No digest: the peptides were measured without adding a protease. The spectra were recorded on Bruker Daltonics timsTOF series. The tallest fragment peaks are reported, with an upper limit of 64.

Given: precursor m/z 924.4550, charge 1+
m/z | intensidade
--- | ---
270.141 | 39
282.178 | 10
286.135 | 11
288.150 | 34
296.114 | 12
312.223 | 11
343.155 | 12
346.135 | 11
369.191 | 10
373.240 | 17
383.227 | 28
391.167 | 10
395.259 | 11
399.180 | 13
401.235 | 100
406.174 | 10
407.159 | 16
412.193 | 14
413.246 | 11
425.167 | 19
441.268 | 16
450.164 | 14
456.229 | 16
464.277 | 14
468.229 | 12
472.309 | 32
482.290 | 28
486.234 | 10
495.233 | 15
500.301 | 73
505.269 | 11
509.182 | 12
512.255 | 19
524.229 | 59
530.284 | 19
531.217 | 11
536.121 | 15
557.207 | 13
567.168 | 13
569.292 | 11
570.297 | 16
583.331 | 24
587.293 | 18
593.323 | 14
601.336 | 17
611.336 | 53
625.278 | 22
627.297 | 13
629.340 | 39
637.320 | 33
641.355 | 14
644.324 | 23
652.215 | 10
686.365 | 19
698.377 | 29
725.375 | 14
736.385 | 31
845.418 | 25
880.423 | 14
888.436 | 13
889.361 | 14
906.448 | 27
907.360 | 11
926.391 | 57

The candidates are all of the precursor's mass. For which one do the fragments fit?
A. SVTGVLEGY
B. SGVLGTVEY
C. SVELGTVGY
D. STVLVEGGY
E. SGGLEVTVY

Candidate D. How many b and y ions match? 3 for A, 0 for B, 2 for C, 10 for D and 1 for E.

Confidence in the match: 0.99
Assigned peaks: int(VEG) = 286.135, b3 = 288.150, y3 = 296.114, int(VLV) = 312.223, int(VEGG) = 343.155, a4 = 373.240, b4-H2O = 383.227, b4 = 401.235, y4-H2O = 407.159, y4 = 425.167, int(VLVE) = 441.268, a5 = 472.309, b5-H2O = 482.290, b5 = 500.301, y5 = 524.229, b6-H2O = 611.336, b6 = 629.340, y6 = 637.320, b7 = 686.365, b8-H2O = 725.375, y7 = 736.385, prec-H2O = 906.448